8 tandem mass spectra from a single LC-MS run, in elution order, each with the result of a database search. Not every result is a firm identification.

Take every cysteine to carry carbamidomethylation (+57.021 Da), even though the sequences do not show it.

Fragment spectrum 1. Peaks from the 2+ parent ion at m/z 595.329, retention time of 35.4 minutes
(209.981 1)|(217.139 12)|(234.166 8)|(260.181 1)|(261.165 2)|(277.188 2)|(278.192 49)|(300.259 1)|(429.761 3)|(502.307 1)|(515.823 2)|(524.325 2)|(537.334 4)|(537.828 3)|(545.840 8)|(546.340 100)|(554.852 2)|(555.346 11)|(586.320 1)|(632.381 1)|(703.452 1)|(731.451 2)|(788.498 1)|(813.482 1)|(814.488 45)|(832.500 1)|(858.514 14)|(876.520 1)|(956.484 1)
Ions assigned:
  217.139 b2-NH3
  234.166 b2
  260.181 y2-H2O
  261.165 y2-NH3
  278.192 y2
  429.761 y8-H3PO4++
  546.340 prec-H3PO4++
  586.320 prec-H2O++
  632.381 b6
  703.452 a7
  731.451 b7
  814.488 b8-H3PO4
  858.514 y8-H3PO4
  956.484 y8
Call: AR[+6.0201]PSLTVT[+79.9663]PR[+6.0201]
Match probability: 75%
Could also be: nothing close

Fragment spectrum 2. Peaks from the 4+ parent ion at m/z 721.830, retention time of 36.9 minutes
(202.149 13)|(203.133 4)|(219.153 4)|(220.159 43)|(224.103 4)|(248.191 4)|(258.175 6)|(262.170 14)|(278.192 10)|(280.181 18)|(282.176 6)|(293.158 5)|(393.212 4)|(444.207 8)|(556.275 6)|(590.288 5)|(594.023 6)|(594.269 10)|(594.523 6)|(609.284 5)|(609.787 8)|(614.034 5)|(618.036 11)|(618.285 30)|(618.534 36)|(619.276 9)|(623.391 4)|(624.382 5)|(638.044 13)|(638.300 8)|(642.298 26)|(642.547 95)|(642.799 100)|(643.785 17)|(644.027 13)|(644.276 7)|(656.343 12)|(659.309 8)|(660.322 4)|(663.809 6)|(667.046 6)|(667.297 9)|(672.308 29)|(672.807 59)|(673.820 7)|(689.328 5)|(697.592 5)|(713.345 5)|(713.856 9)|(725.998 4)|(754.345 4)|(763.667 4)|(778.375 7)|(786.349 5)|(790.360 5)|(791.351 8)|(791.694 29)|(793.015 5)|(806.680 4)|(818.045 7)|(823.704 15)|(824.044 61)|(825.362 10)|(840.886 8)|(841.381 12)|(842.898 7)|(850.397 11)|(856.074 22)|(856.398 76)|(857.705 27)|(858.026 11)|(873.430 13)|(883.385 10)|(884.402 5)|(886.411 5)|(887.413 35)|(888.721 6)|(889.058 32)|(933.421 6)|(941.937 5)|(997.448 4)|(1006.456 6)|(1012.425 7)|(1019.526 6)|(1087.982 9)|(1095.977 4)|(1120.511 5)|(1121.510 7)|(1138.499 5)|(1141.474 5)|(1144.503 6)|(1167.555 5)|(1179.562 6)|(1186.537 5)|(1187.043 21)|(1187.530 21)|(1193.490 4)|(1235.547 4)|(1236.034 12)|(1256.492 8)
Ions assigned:
  202.149 b2-H2O
  203.133 b2-NH3
  220.159 b2
  262.170 y2-H2O
  280.181 y2
  393.212 internal-PPPT
  444.207 y7++
  556.275 internal-PPPTY
  590.288 y9++
  642.298 y5-NH3
  656.343 y10++
  659.309 y5
  667.046 y21++++
  667.297 y21++++ iso1
  713.856 y11++
  778.375 y12++
  790.360 y6
  842.898 y13++
  884.402 b15-H3PO4++
  887.413 y7
  889.058 y21+++
  941.937 y15-H3PO4++
  1006.456 y16-H3PO4++
  1019.526 y8
  1087.982 y17-H3PO4++
  1138.499 y18-H3PO4++
  1179.562 y9
  1187.043 y19-H3PO4++
  1235.547 y20-H3PO4++
  1236.034 y19++
Call: SK[+4.0251]PPPTYES[+79.9663]EEEDK[+4.0251]CK[+4.0251]PMSYEEK[+4.0251]
Match probability: 95%
Could also be: nothing close

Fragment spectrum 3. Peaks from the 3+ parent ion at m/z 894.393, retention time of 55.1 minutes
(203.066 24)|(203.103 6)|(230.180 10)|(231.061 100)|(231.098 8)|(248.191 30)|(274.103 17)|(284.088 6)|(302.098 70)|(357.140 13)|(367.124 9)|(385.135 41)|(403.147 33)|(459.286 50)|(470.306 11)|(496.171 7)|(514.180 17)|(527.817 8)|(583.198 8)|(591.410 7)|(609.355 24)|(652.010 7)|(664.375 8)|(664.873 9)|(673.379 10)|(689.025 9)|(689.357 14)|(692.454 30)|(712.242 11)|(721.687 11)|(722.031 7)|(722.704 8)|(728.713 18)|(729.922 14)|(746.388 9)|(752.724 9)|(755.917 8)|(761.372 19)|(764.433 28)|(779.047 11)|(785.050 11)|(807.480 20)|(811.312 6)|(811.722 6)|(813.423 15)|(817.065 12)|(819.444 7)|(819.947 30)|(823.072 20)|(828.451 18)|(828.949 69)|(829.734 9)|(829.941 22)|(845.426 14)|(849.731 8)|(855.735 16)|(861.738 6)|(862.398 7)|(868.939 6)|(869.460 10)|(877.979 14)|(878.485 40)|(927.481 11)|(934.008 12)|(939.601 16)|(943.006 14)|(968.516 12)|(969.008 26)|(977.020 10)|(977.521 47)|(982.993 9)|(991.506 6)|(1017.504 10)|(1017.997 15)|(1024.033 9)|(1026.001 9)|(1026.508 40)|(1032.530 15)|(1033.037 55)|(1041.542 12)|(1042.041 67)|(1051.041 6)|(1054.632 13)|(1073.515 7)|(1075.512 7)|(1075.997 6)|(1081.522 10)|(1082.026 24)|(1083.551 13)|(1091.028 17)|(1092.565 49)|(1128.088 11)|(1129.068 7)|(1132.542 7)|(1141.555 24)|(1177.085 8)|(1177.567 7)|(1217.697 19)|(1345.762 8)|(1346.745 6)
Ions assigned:
  203.066 a2
  203.103 internal-TE-CO
  230.180 y2-H2O
  231.061 b2
  231.098 internal-TE
  248.191 y2
  274.103 a3
  284.088 b3-H2O
  302.098 b3
  385.135 b4-H2O
  403.147 b4
  459.286 y4
  470.306 y8++
  514.180 b5-H2O
  527.817 y9++
  591.410 y5
  609.355 y10++
  664.375 y11-H2O++
  664.873 y11-NH3++
  673.379 y11++
  692.454 y6
  729.922 y12++
  764.433 y13-H3PO4++
  807.480 y7
  813.423 y13++
  828.949 y14-H3PO4++
  861.738 prec-H3PO4+++
  868.939 y14-H2O++
  878.485 y15-H3PO4++
  927.481 y15++
  939.601 y8
  943.006 y16-H3PO4++
  982.993 y16-H2O++
  1026.508 y17-H3PO4++
  1054.632 y9
  1075.512 y17++
  1091.028 y18-H3PO4++
  1141.555 y19-H3PO4++
  1177.085 y20-H3PO4++
  1217.697 y10
  1345.762 y11
Call: DDATES[+79.9663]EVES[+79.9663]LQYDK[+4.0251]DTK[+4.0251]PNPK[+4.0251]
Match probability: 99%
Could also be: nothing close

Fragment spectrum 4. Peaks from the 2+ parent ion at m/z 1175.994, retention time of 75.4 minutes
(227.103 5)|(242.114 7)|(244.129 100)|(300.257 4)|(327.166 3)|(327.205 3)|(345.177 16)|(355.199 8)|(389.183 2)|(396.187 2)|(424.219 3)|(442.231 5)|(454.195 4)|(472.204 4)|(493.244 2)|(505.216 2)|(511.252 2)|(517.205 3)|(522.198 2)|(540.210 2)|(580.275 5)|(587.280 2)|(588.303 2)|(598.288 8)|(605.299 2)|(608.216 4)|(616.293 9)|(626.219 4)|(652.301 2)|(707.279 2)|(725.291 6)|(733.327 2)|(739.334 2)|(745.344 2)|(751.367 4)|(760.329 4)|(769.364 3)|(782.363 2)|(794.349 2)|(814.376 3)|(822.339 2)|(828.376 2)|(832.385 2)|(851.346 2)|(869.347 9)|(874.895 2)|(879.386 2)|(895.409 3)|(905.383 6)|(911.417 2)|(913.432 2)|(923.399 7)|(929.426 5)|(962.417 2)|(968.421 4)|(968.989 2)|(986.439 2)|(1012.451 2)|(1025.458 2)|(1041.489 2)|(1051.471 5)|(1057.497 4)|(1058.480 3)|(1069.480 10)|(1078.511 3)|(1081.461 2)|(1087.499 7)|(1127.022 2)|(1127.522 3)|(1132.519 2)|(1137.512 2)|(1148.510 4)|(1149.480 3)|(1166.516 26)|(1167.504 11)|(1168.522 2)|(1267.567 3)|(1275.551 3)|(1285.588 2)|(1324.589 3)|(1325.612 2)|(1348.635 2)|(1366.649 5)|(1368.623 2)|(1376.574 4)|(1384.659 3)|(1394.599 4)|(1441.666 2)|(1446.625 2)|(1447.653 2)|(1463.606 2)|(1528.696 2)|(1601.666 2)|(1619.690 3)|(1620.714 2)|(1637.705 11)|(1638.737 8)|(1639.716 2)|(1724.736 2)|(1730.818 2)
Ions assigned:
  227.103 y2-NH3
  242.114 b3-H3PO4
  244.129 y2
  327.166 y3-H2O
  345.177 y3
  355.199 b4-H3PO4
  442.231 b5-H3PO4
  472.204 internal-PSEGT
  505.216 y4
  522.198 b5-H2O
  540.210 b5
  616.293 b7-H3PO4
  707.279 y6-H2O
  725.291 y6
  851.346 y8-H2O
  869.347 y8
  929.426 b10-H3PO4
  968.421 y9
  986.439 b11-H3PO4
  1051.471 y10-H2O
  1069.480 y10
  1087.499 b12-H3PO4
  1127.022 prec-H3PO4++
  1127.522 prec-H3PO4++ iso1
  1148.510 y11-H2O
  1149.480 y11-NH3
  1166.516 y11
  1267.567 y12
  1285.588 b14-H3PO4
  1324.589 y13
  1384.659 b15-H3PO4
  1441.666 b16-H3PO4
  1528.696 b17-H3PO4
  1619.690 y16-H2O
  1620.714 y16-NH3
  1637.705 y16
  1724.736 y17
Call: TAS[+79.9663]ISSSPSEGTPTVGSYGCTPQ
Match probability: 60%
Could also be: T[+79.9663]ASISSSPSEGTPTVGSYGCTPQ (25%); TASIS[+79.9663]SSPSEGTPTVGSYGCTPQ (15%)
The doubt is over which residue is modified.

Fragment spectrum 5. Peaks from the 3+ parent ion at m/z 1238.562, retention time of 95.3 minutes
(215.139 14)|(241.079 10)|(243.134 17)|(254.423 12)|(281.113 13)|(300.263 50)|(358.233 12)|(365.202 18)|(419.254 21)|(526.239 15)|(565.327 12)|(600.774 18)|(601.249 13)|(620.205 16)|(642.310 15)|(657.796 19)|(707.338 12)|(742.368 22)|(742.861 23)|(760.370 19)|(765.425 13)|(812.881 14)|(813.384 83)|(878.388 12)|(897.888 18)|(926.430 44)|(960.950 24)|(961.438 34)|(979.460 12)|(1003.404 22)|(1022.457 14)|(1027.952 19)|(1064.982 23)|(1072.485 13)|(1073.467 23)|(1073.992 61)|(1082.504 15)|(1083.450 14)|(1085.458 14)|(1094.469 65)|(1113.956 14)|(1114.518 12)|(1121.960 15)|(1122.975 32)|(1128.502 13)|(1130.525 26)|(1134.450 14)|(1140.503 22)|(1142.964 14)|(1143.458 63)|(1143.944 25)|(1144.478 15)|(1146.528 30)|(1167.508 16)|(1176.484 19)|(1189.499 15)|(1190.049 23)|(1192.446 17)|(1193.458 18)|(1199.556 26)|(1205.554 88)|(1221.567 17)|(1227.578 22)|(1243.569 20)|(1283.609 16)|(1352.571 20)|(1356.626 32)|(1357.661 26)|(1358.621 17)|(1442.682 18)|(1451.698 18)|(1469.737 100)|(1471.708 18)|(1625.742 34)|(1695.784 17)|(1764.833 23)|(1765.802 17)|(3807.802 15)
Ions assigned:
  215.139 a2
  243.134 b2
  601.249 b5
  642.310 y11++
  742.368 y6-H2O
  760.370 y6
  813.384 y15++
  926.430 y17++
  960.950 y18-H3PO4++
  1073.992 y20-H3PO4++
  1113.956 y20-H2O++
  1122.975 y20++
  1128.502 b19-NH3++
  1130.525 y21-H3PO4++
  1146.528 y10
  1243.569 b10
  1283.609 y11
  1356.626 b11
  1451.698 b12-H2O
  1469.737 b12
  1625.742 y15
  1764.833 b15-H3PO4
Call: IEEDNLTYQHLLPES[+79.9663]PEPSASHALSDYETSEK[+4.0251]
Match probability: 90%
Could also be: nothing close

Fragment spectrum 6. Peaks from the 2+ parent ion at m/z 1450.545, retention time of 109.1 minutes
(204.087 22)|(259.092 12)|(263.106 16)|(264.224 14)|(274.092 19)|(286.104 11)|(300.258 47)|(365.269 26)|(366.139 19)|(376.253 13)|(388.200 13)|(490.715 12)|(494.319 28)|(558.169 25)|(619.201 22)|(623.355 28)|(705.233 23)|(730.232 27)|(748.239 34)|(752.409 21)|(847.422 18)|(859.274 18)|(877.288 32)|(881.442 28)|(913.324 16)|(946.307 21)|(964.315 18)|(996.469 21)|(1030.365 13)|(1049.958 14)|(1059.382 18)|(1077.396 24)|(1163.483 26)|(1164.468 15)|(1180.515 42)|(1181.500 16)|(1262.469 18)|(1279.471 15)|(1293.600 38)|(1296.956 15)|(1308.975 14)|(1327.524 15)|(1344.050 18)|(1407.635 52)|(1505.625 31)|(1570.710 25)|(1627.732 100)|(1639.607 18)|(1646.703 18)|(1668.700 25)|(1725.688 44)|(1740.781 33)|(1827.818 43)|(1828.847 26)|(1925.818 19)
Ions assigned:
  259.092 internal-EE
  264.224 y2
  365.269 y3
  494.319 y4
  619.201 b6-H3PO4
  623.355 y5
  748.239 b7-H3PO4
  752.409 y6
  877.288 b8-H3PO4
  881.442 y7
  964.315 b9-H3PO4
  996.469 y8
  1077.396 b10-H3PO4
  1163.483 y9
  1180.515 y10-H3PO4
  1293.600 y11-H3PO4
  1407.635 y12-H3PO4
  1505.625 y12
  1570.710 y13-H3PO4
  1627.732 y14-H3PO4
  1639.607 b15-H3PO4
  1668.700 y13
  1725.688 y14
  1740.781 y15-H3PO4
  1827.818 y16-H3PO4
  1925.818 y16
Call: GDFDS[+79.9663]DEESLGYNLDS[+79.9663]DEEEETLK[+4.0251]
Match probability: 98%
Could also be: nothing close

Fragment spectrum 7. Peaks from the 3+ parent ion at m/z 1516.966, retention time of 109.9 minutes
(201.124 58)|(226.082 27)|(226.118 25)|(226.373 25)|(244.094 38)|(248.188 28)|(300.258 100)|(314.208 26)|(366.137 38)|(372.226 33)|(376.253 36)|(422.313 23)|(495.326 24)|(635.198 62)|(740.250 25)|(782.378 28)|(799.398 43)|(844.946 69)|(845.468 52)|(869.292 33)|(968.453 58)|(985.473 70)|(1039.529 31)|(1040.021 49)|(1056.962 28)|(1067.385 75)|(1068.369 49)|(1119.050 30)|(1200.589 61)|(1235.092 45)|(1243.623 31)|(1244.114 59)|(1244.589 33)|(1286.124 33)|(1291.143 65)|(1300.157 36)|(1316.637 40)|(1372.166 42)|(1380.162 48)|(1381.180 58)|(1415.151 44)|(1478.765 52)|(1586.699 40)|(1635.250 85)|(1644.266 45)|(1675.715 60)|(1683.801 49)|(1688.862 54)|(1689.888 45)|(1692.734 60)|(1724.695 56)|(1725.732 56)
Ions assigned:
  201.124 b2
  314.208 b3
  740.250 y6
  782.378 b7-NH3
  799.398 b7
  844.946 b14++
  869.292 y7
  968.453 b8-NH3
  985.473 b8
  1039.529 b17++
  1067.385 y9
  1235.092 b21-NH3++
  1243.623 b21++
  1244.114 b21++ iso1
  1291.143 b22-H2O++
  1300.157 b22++
  1316.637 b11
  1380.162 b23++
  1478.765 b12
  1692.734 b29-H3PO4++
Call: SLLQENNWPPHR[+6.0201]PIPEYGTYSLCSSQS[+79.9663]SS[+79.9663]PTEM[+15.9949]DENES
Match probability: 20%
Could also be: SLLQENNWPPHR[+6.0201]PIPEYGTYSLCSS[+79.9663]QSSS[+79.9663]PTEM[+15.9949]DENES (15%); SLLQENNWPPHR[+6.0201]PIPEYGTYSLCS[+79.9663]SQSSS[+79.9663]PTEM[+15.9949]DENES (10%); SLLQENNWPPHR[+6.0201]PIPEYGTYSLCSSQSS[+79.9663]S[+79.9663]PTEM[+15.9949]DENES (10%)
The doubt is over which residue is modified.

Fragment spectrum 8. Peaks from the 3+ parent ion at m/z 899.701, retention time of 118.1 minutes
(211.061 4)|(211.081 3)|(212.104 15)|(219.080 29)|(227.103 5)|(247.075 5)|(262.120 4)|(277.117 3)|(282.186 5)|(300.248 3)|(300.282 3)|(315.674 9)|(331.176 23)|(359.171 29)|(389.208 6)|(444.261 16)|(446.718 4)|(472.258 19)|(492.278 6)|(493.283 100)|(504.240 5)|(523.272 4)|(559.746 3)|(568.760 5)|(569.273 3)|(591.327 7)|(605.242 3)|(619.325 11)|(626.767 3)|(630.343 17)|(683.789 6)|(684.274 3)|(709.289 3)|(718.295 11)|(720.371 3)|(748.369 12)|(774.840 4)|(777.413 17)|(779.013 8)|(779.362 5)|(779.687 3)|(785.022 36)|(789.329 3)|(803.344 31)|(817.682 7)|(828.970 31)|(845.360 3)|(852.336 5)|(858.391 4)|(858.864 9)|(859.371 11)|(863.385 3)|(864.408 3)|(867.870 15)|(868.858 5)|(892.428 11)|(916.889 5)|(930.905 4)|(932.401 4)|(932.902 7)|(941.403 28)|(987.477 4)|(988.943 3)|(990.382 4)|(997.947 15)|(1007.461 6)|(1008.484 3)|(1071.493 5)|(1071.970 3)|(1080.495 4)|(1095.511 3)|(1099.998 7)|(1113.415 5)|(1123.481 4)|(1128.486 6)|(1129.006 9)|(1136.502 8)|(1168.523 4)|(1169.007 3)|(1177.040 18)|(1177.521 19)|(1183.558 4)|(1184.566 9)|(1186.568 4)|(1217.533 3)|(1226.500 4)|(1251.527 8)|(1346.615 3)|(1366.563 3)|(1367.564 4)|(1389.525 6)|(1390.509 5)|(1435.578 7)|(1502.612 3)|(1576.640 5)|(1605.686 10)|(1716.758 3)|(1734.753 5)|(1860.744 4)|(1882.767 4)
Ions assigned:
  212.104 internal-PN
  219.080 a2
  247.075 b2
  262.120 internal-GGF
  277.117 internal-FE
  282.186 y2
  315.674 y5++
  359.171 internal-PGGF
  389.208 y6++
  446.718 y7++
  472.258 internal-PGGFL
  493.283 y4
  504.240 y8++
  559.746 y9-H2O++
  568.760 y9++
  605.242 b6
  619.325 internal-PGGFLF
  630.343 y5
  683.789 y11++
  718.295 y12-H3PO4++
  774.840 y13-H3PO4++
  777.413 y6
  803.344 y14-H3PO4++
  817.682 y21+++
  852.336 y14++
  867.870 y15-H3PO4++
  892.428 y7
  941.403 y16-H3PO4++
  990.382 y16++
  997.947 y17-H3PO4++
  1007.461 y8
  1071.493 y18-H3PO4++
  1099.998 y19-H3PO4++
  1128.486 y20-H3PO4++
  1136.502 y9
  1177.040 y21-H3PO4++
  1251.527 y10
  1366.563 y11
  1367.564 y11 iso1
  1435.578 y12-H3PO4
  1605.686 y14-H3PO4
  1734.753 y15-H3PO4
Call: DMPGGFLFEGLS[+79.9663]DDEDDFHPNTR[+6.0201]
Match probability: 99%
Could also be: nothing close

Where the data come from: The sample was obtained from Homo sapiens. Conditions of this sample: strain: Jurkat (CD22BBz CAR clone) co-incubated with NALM6; material: cells; time: 15 min co-incubation; extract: phosphopeptides (TiO2 and Fe-NTA enrichment); fraction: high pH fraction 5. Enzymatic digestion was performed using trypsin. Acquired on Q Exactive HF-X with HCD.